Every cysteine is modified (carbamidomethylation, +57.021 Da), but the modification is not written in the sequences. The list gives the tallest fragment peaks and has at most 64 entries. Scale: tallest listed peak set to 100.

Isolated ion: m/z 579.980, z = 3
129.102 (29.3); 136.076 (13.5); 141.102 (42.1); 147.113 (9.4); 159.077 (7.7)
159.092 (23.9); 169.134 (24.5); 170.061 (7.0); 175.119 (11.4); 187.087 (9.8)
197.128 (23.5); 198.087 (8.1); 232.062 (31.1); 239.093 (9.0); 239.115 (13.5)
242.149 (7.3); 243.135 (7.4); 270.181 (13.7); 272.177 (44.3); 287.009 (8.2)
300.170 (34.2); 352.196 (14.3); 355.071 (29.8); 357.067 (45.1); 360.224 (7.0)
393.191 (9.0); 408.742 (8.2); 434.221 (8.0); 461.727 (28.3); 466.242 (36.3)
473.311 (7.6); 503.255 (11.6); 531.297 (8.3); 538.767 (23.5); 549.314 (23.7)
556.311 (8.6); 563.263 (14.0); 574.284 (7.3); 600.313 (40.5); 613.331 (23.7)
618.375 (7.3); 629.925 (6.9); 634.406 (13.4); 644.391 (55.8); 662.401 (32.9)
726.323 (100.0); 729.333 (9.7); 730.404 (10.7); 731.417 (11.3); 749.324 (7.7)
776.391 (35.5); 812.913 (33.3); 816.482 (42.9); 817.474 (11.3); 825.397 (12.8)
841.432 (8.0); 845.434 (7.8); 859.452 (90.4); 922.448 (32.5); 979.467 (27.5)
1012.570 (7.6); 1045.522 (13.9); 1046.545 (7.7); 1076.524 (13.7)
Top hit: LPRPPTPGPVYEQMR [probable, 90%]
PTMs: none
Molecular formula: C78H124N22O21S
Bond coverage: 9 of 14
Observed mass: 1736.918 Da
Stretches of unproven order: P2-T6, Q13-M14
Fragment annotation: y1 175.119, y3 434.221, y4 563.263, y5 726.323, y6 825.397, y7 922.448, y7(2+) 461.727, y8 979.467, y9 1076.524, y9(2+) 538.767, y14(2+) 812.913, b6 662.401, b8 816.482, b8(2+) 408.742, b5-H2O(2+) 272.177, b6-H2O 644.391, a6 634.406, int PRPPT 549.314, Y immonium 136.076

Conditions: The sample is from Homo sapiens. Peptides were fragmented with HCD.